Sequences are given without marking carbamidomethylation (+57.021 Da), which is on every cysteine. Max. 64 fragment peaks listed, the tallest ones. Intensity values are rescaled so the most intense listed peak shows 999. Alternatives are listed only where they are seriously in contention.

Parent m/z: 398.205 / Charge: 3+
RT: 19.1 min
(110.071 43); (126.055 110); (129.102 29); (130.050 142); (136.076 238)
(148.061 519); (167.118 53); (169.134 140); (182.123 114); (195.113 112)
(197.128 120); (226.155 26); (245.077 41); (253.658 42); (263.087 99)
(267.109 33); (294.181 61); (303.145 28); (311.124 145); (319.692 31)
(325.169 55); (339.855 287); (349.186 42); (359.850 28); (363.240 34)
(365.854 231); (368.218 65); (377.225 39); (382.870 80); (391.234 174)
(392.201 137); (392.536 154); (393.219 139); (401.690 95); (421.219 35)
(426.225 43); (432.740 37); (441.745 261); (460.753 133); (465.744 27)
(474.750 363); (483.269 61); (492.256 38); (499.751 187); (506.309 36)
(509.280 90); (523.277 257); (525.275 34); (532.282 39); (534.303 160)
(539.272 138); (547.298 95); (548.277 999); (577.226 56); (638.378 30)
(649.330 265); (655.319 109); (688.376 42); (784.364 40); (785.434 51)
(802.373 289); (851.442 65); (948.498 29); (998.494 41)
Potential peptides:
  PPPVPKHEYE 0.99
PTMs: none; Calculated mass: 1191.5924 Da; Share of listed intensity explained: 65%
Assignments: 110.071 (immonium H); 130.050 (y1-H2O); 136.076 (immonium Y); 148.061 (y1); 167.118 (a2); 169.134 (int(PV-CO)); 195.113 (b2); 197.128 (int(PV)); 226.155 (int(PK)); 267.109 (int(HE)); 294.181 (int(PPV)); 311.124 (y2); 363.240 (a4); 365.854 (y9+++); 368.218 (b7-H2O++); 377.225 (b7++); 391.234 (b4); 392.201 (precursor-H2O+++); 392.536 (precursor-H2O+++ 13C); 401.690 (y6++); 432.740 (b8-H2O++); 441.745 (b8++); 492.256 (int(PKHE)); 499.751 (y8++); 523.277 (b9++); 539.272 (y9-H2O++); 548.277 (y9++); 577.226 (y4); 655.319 (int(PKHEY)); 688.376 (int(PVPKHE)); 784.364 (y6-H2O); 802.373 (y6); 998.494 (y8)

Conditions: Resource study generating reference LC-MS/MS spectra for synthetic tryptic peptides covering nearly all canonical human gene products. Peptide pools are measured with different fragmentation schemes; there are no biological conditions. Recorded for this sample: run type: standard. Fragmentation technique: HCD. Material: synthetic peptides.